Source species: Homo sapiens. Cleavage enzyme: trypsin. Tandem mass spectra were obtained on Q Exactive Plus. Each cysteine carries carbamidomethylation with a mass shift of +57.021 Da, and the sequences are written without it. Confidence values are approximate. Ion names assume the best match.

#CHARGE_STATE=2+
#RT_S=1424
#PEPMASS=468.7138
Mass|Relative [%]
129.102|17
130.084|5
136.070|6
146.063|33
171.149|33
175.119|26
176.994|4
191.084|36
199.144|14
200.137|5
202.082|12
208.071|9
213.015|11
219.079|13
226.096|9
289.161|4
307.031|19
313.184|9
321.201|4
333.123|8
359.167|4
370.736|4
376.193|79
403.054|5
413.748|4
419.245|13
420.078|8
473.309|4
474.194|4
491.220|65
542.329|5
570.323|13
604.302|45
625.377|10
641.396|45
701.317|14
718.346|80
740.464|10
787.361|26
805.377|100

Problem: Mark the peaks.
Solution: 175.119 = y1 +R, 604.302 = y5, 718.346 = y6 +N, 805.377 = y7 +S, 219.079 = b2 +MS, 333.123 = b3 +N, 701.317 = y6-NH3, 787.361 = y7-H2O, 191.084 = a2, 202.082 = internal SN

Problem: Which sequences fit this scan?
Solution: MSNTQAER
Assignment confidence: fairly high, 95%

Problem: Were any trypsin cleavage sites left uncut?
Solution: No, none.

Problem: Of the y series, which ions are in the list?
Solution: y1, y5, y6 and y7.